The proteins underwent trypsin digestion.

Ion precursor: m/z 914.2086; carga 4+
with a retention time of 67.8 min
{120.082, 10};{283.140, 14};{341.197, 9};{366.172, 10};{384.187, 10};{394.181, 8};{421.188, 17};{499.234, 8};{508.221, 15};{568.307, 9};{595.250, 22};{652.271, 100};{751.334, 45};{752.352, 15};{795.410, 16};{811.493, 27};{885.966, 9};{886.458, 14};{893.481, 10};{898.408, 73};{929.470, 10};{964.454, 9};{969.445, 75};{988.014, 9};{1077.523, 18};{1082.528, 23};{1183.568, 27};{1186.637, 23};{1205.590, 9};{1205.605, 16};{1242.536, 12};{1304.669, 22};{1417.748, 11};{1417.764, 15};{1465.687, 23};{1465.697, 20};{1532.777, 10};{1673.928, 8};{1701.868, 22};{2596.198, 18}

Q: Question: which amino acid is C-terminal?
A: Lysine (K)

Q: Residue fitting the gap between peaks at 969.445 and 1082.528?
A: The observed gap, 113.083, agrees with the residue mass of leucine or isoleucine (L/I), 113.084.

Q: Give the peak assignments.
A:
421.188: y4
508.221: y5
595.250: y6
652.271: y7
751.334: y8
898.408: y9
969.445: y10
1082.528: y11
1183.568: y12
1465.697: y15
964.454: b8
1077.523: b9
1205.590: b10
1304.669: b11
1417.748: b12
1701.868: b15
988.014: b18^2
394.181: b3-H2O
885.966: b16-H2O^2
886.458: b16-NH3^2
384.187: a3
283.140: int. PGQ
568.307: int. PGQTLA
120.082: immonium F

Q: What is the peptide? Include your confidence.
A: FTYPSRPDIQVLNGLSVSVDPGQTLAFVGSSGC[Carbamidomethyl]GK [99%]

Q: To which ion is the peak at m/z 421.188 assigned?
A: m/z 421.188 = y4; the last 4 residues (GCGK), charge 1+.

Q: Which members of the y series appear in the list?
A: y4, y5, y6, y7, y8, y9, y10, y11, y12 and y15.

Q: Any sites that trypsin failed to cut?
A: No missed cleavages.